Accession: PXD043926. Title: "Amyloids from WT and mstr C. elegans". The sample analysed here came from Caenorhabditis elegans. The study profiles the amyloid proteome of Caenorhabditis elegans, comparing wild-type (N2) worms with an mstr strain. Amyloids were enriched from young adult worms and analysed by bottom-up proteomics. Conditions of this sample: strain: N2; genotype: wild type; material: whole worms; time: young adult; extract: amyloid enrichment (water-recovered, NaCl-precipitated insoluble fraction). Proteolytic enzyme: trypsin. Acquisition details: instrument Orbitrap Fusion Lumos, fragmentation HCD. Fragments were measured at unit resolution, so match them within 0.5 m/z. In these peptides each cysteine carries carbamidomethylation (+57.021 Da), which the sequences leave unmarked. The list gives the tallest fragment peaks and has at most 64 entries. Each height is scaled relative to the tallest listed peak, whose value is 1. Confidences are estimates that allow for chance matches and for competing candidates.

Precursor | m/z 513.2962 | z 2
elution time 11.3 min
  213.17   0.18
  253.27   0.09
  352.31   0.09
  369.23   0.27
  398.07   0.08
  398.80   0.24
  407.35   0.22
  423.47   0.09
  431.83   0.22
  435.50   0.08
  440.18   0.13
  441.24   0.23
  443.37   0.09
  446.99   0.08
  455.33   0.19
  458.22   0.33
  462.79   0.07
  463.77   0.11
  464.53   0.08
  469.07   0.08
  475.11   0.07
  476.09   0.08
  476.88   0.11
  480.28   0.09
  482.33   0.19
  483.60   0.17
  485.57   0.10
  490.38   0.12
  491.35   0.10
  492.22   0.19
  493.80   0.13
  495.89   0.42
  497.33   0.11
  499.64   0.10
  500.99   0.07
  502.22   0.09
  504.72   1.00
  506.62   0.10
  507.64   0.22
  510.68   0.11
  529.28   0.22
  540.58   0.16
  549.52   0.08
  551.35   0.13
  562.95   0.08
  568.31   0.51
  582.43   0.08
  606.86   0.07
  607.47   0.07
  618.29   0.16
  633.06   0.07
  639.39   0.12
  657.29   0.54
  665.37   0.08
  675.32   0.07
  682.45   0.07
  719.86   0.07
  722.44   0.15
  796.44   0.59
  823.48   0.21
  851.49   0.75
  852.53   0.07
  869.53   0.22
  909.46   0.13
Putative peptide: VIRQAPGER [near certain, 99%]
Theoretical neutral mass: 1024.5778 Da | Mass error: +0.1 ppm | Intensity explained: 55% | Backbone bonds with an ion: 8 of 8 | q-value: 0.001
Peaks accounted for:
  213.17   0.18 b2
  253.27   0.09 unassigned
  352.31   0.09 b3-17
  369.23   0.27 b3
  398.07   0.08 unassigned
  398.80   0.24 unassigned
  407.35   0.22 y7^2
  423.47   0.09 unassigned
  431.83   0.22 unassigned
  435.50   0.08 unassigned
  440.18   0.13 y4-18
  441.24   0.23 y4-17
  443.37   0.09 unassigned
  446.99   0.08 unassigned
  455.33   0.19 unassigned
  458.22   0.33 y4
  462.79   0.07 unassigned
  463.77   0.11 y8^2
  464.53   0.08 unassigned
  469.07   0.08 unassigned
  475.11   0.07 unassigned
  476.09   0.08 unassigned
  476.88   0.11 unassigned
  480.28   0.09 b4-17
  482.33   0.19 unassigned
  483.60   0.17 unassigned
  485.57   0.10 unassigned
  490.38   0.12 unassigned
  491.35   0.10 unassigned
  492.22   0.19 unassigned
  493.80   0.13 unassigned
  495.89   0.42 unassigned
  497.33   0.11 b4
  499.64   0.10 unassigned
  500.99   0.07 unassigned
  502.22   0.09 unassigned
  504.72   1.00 precursor-18^2
  506.62   0.10 unassigned
  507.64   0.22 unassigned
  510.68   0.11 unassigned
  529.28   0.22 y5
  540.58   0.16 unassigned
  549.52   0.08 unassigned
  551.35   0.13 b5-17
  562.95   0.08 unassigned
  568.31   0.51 b5
  582.43   0.08 unassigned
  606.86   0.07 unassigned
  607.47   0.07 unassigned
  618.29   0.16 unassigned
  633.06   0.07 unassigned
  639.39   0.12 unassigned
  657.29   0.54 y6
  665.37   0.08 b6
  675.32   0.07 unassigned
  682.45   0.07 unassigned
  719.86   0.07 unassigned
  722.44   0.15 b7
  796.44   0.59 y7-17
  823.48   0.21 a8
  851.49   0.75 b8
  852.53   0.07 b8 isotope
  869.53   0.22 unassigned
  909.46   0.13 y8-17